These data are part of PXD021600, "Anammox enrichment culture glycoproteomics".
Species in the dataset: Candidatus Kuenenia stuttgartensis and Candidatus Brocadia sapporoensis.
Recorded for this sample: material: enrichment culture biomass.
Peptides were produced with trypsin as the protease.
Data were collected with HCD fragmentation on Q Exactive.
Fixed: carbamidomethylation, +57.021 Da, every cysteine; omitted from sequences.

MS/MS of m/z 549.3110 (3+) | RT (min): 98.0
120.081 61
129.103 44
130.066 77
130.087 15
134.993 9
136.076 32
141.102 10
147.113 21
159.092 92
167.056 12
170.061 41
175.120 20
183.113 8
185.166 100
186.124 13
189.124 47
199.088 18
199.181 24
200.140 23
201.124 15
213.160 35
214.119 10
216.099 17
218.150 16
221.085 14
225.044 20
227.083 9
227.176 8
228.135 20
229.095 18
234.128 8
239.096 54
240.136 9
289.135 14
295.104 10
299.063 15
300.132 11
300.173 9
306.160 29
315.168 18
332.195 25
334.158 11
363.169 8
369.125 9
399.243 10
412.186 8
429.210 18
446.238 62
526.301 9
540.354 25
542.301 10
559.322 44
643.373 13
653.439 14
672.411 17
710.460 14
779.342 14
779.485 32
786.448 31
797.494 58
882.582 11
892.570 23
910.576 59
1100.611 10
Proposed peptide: VLWFTNVNLINNAK
Reliability: 0.99
Mods: none
Formula: C77H120N20O20
Calculated monoisotopic mass: 1644.8988 Da
Mass error: +7.5 ppm
Matched intensity: 44%
Bond coverage: 10 of 13
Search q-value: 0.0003
From protein: Nitrite oxidoreductase subunit A (narG, Q1PZD8)
Matched peaks:
120.08,imm F
129.10,y1-H2O
130.09,y1-NH3
147.11,y1
159.09,imm W
185.17,a2
200.14,y2-H2O
201.12,y2-NH3
213.16,b2
218.15,y2
300.13,internal NNA
315.17,y3-NH3
332.20,y3
363.17,internal FTN
399.24,b3
429.21,y4-NH3
446.24,y4
542.30,y5-NH3
559.32,y5
672.41,y6
786.45,y7
1100.61,y10